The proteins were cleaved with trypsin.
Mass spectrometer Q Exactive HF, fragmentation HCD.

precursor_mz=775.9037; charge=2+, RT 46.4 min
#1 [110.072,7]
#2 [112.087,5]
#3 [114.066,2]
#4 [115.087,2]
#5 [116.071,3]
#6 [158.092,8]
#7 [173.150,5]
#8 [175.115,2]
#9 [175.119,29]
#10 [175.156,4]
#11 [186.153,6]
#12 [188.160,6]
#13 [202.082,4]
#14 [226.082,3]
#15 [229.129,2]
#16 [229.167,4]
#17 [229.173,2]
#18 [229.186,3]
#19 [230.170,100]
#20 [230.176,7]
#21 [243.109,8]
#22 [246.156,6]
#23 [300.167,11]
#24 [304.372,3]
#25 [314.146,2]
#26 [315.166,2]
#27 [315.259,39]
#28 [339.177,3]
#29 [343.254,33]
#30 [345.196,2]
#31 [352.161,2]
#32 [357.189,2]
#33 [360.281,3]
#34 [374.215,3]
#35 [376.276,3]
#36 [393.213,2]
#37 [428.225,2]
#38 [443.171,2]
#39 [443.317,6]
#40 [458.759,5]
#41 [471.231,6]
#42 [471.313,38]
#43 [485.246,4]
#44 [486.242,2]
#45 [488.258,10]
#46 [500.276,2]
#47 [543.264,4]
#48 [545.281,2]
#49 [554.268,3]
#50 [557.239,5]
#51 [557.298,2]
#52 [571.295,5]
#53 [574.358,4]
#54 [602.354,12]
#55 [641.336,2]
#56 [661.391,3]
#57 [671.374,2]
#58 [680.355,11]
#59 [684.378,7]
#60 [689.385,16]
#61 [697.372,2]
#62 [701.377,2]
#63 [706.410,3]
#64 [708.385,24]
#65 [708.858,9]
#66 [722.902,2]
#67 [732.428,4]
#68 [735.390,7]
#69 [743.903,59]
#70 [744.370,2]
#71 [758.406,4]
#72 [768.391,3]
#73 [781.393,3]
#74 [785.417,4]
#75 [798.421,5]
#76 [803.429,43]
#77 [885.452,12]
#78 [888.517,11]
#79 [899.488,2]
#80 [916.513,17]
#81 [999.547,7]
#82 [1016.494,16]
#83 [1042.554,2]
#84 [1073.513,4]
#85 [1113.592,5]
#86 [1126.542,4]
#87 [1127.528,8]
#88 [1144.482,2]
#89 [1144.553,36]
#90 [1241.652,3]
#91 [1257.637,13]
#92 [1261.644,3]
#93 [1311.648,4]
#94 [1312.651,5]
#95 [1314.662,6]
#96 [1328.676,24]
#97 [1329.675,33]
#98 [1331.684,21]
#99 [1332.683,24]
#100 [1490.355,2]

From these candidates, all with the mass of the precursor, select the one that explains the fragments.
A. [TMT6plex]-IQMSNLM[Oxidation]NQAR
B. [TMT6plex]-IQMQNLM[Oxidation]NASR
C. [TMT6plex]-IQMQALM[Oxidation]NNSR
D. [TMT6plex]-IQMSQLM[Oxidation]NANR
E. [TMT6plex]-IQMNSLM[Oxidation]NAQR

A, [TMT6plex]-IQMSNLM[Oxidation]NQAR.

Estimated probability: 0.99
Fragment assignments:
tag ion: 230.170
prec-CH4SO^2: 743.903
b5: 803.429
a1: 315.259
b2: 471.313
y10-CH4SO: 1144.553
b1: 343.254
y1: 175.119
b6: 916.513
y9-CH4SO: 1016.494
b4: 689.385
b3: 602.354
y8-CH4SO: 885.452
a6: 888.517
y4: 488.258
y1-NH3: 158.092
y6-CH4SO: 684.378
b7-CH4SO: 999.547
a2: 443.317
y4-NH3: 471.231
y2: 246.156
Imm-R-NH3: 112.087
y5-CH4SO: 571.295
y7-CH4SO: 798.421
b8-CH4SO: 1113.592
a3: 574.358
b5-H2O: 785.417
a4: 661.391
b9-CH4SO: 1241.652
y3: 374.215
y3-NH3: 357.189
y2-NH3: 229.129
int. SNL: 315.166
b4-H2O: 671.374
b6-NH3: 899.488
int. NQA: 314.146